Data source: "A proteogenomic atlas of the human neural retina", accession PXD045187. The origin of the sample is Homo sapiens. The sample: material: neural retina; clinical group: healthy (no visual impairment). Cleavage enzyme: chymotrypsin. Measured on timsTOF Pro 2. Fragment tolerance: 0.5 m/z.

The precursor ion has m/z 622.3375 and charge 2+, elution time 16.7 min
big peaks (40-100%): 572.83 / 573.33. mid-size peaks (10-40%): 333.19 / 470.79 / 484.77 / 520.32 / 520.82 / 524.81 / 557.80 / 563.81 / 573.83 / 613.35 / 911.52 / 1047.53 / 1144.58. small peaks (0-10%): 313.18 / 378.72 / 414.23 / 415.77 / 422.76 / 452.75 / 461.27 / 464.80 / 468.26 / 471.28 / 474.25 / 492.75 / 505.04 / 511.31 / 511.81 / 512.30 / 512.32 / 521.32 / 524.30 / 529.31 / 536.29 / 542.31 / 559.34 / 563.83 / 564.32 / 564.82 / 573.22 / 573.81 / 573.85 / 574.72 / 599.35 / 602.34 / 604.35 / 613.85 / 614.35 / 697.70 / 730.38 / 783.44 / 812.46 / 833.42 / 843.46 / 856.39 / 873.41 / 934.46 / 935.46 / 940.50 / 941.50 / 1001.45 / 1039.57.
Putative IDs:
1. VPLTDKEKQW | 0.99
PTMs: none; Calculated monoisotopic mass: 1242.6608 Da; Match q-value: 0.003; Protein match: Protein-L-isoaspartate(D-aspartate) O-methyltransferase (PCMT1, P22061); Protein positions: 214-223; Species: Homo sapiens
Assignments: y2 = 333.19, y3 = 461.27, b9²⁺ = 520.32, y8²⁺ = 524.30, y9-H2O²⁺ = 563.81, y9²⁺ = 572.83, precursor-H2O²⁺ = 613.35, b7 = 783.44, y6 = 833.42, b8 = 911.52, y7 = 934.46, b9 = 1039.57, y8 = 1047.53, y9 = 1144.58